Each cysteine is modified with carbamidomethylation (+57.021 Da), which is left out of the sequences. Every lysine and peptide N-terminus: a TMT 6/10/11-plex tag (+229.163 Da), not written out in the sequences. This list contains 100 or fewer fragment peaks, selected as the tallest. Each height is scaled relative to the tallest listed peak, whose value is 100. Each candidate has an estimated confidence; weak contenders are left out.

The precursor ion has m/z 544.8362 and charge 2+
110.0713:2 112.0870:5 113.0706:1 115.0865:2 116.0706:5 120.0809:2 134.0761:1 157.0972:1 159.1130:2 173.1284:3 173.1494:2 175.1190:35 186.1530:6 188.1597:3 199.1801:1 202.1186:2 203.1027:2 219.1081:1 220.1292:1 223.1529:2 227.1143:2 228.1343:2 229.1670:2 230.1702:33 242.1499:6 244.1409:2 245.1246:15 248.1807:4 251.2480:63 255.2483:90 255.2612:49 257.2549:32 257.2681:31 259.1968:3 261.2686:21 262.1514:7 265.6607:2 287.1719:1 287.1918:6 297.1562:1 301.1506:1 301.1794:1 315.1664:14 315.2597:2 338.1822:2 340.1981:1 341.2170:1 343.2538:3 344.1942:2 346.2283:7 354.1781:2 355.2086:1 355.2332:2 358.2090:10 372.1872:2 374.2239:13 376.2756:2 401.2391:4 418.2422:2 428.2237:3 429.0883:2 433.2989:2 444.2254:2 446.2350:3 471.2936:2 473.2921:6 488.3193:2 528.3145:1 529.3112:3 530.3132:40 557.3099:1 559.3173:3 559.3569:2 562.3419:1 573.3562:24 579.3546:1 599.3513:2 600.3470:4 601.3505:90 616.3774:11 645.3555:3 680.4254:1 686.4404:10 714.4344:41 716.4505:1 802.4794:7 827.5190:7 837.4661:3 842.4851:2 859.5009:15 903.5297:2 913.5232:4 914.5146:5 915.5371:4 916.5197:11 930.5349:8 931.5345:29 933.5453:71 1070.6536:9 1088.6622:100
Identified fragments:
175.1190  y1
262.1514  y2
488.3193  y4
559.3569  y5
616.3774  y6
802.4794  y8
287.1918  b1
374.2239  b2
473.2921  b3
530.3132  b4
601.3505  b5
714.4344  b6
827.5190  b7
244.1409  y2-H2O
245.1246  y2-NH3
358.2090  y3-NH3
471.2936  y4-NH3
599.3513  y6-NH3
259.1968  a1
346.2283  a2
573.3562  a5
686.4404  a6
1088.6622  precursor
228.1343  int VGA
242.1499  int GAI
315.1664  int SVGA
341.2170  int VGAI
355.2332  int GAIL
112.0870  Imm-R-NH3
230.1702  whole tag
Peptide: GSVGAILSR [99%]
Formula: C44[13C]4H86N13[15N]O14; Calculated mass: 1087.6552 Da; Explained intensity: 48%; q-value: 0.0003; Protein: ATP-binding cassette sub-family E member 1 (A0A3Q2D450); Location: 182-190; Organism: Cyprinodon variegatus; Measured neutral mass: 1087.658 Da

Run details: Source organism: Cyprinodon variegatus. Sample details: run type: fraction series; material: liver; sex: male; TMT mix: 5 ethinyl estradiol 100 ng/L pools and 5 solvent control (DMSO) pools; time: 7 days exposure. The peptides come from proteins digested with trypsin. Instrument of acquisition: LTQ Orbitrap Elite.